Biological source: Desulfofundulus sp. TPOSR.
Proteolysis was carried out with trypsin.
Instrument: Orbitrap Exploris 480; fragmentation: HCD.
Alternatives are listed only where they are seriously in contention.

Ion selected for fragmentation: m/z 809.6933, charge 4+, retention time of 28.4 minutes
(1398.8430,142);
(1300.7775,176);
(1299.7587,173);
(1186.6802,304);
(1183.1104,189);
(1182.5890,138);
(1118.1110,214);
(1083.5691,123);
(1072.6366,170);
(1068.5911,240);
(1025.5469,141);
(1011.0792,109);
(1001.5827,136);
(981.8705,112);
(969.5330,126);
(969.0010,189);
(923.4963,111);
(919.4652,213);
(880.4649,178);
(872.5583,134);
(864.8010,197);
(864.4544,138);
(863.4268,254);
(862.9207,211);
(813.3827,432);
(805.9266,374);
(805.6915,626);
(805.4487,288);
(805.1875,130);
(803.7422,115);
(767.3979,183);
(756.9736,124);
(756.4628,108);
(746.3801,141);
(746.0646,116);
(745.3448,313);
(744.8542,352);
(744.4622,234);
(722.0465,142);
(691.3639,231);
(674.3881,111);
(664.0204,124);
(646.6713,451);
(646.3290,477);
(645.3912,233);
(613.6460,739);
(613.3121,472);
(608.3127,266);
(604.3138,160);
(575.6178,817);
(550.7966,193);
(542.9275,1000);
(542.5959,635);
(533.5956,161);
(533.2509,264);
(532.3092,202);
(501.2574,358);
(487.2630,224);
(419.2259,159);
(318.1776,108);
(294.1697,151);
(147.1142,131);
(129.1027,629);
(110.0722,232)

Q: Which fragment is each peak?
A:
147.1142: y(1) +K
318.1776: y(3) +GN
419.2259: y(4) +T
532.3092: y(5) +L
645.3912: y(6) +I
744.4622: y(7) +V
872.5583: y(8) +K
1001.5827: y(9) +E
1072.6366: y(10) +A
1186.6802: y(11) +N
1299.7587: y(12) +I
1398.8430: y(13) +V
756.4628: y(14)^2 +I
1011.0792: y(19)^2
674.3881: y(19)^3
1068.5911: y(20)^2 +D
1118.1110: y(21)^2 +V
294.1697: b(2) +HR
767.3979: b(6)
864.4544: b(7) +P
501.2574: b(8)^2 +H
550.7966: b(9)^2 +V
608.3127: b(10)^2 +D
744.8542: b(13)^2 +TGD
813.3827: b(14)^2 +H
542.5959: b(14)^3
862.9207: b(15)^2 +V
575.6178: b(15)^3
919.4652: b(16)^2 +I
613.3121: b(16)^3
969.0010: b(17)^2 +V
646.3290: b(17)^3
1025.5469: b(18)^2 +I
722.0465: b(19)^3 +N
1182.5890: b(21)^2 +AE
129.1027: y(1)-H2O
1083.5691: b(9)-NH3
805.1875: prec-H2O^4
110.0722: imm H
542.9275: b(14)^3+i
613.6460: b(16)^3+i
863.4268: b(15)^2+i

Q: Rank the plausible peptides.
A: HRPQFTPHVDTGDHVIVINAEKVILTGNK, 0.99

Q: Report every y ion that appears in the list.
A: y1, y3, y4, y5, y6, y7, y8, y9, y10, y11, y12, y13, y14, y19, y20 and y21.

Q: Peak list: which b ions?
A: b2, b6, b7, b8, b9, b10, b13, b14, b15, b16, b17, b18, b19 and b21.